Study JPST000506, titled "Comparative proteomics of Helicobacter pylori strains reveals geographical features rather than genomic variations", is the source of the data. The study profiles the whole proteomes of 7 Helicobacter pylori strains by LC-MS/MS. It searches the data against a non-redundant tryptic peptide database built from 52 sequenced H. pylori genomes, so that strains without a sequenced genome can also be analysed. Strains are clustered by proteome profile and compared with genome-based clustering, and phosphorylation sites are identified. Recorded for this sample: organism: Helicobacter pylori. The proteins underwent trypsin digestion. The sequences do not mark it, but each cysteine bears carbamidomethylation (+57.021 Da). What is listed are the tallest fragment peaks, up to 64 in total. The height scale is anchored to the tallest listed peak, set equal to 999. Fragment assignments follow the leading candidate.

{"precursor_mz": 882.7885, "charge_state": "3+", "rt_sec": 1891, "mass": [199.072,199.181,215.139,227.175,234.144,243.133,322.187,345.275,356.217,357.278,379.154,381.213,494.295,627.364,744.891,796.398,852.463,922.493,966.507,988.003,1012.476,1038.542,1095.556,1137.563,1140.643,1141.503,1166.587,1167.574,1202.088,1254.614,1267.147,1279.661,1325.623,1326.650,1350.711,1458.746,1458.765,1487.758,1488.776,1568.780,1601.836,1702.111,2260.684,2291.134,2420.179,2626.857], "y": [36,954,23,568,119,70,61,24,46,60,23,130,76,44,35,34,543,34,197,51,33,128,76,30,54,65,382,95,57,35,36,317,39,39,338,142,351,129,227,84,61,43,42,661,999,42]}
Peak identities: a2 = 199.181 | internal LE-28 = 215.139 | b2 = 227.175 | y2 = 234.144 | internal LE = 243.133 | internal LHA = 322.187 | b3 = 356.217 | y3 = 381.213 | y4 = 494.295 | y7 = 852.463 | y8 = 966.507 | y9 = 1095.556 | y20-17^2+ = 1137.563 | y10 = 1166.587 | y21-17^2+ = 1202.088 | y22^2+ = 1267.147 | y11 = 1279.661 | y12 = 1350.711 | y13 = 1487.758 | y20 = 2291.134 | y21 = 2420.179
Leading candidate: LLESETMELLHAIAENPNFLFSK
Reliability: secure, 99%
Molecular formula: C120H188N28O37S; Calculated monoisotopic mass: 2645.3411 Da; Mass error: +1.0 ppm; Bond coverage: 13 of 22; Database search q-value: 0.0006; Measured neutral mass: 2645.344 Da